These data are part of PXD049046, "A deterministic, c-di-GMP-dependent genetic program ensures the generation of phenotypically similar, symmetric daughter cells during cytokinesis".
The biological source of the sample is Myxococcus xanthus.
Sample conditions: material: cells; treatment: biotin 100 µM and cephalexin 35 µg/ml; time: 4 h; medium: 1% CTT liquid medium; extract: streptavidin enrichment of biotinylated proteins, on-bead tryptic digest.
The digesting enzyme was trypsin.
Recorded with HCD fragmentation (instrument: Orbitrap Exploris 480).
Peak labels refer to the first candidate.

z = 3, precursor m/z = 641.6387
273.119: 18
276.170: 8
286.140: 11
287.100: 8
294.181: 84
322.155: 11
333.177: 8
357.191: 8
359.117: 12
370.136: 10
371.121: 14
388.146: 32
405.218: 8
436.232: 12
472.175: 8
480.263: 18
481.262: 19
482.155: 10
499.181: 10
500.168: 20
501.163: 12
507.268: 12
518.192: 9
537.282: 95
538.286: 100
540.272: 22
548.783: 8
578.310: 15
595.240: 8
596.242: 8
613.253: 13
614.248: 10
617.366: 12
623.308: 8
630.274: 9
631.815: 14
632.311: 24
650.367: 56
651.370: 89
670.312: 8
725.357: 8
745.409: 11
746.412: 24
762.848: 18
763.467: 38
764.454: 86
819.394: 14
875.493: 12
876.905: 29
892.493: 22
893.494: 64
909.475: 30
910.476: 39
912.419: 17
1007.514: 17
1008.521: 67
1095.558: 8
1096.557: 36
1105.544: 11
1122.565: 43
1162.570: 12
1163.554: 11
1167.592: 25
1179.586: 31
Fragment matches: y(4) (436.232); y(5) +A (507.268); y(6) +A (578.310); y(13)(2+) (670.312); y(15)(2+) +NA (762.848); y(16)(2+) +L (819.394); y(17)(2+) +D (876.905); y(18)(2+) +A (912.419); b(3) +VAD (286.140)
Suggested sequence: VADLNAFAETSGFAAGFGR and a sodium ion in place of a proton (+21.982 Da), position not fixed by the fragments
Confidence: uncertain
Measured neutral mass: 1921.894 Da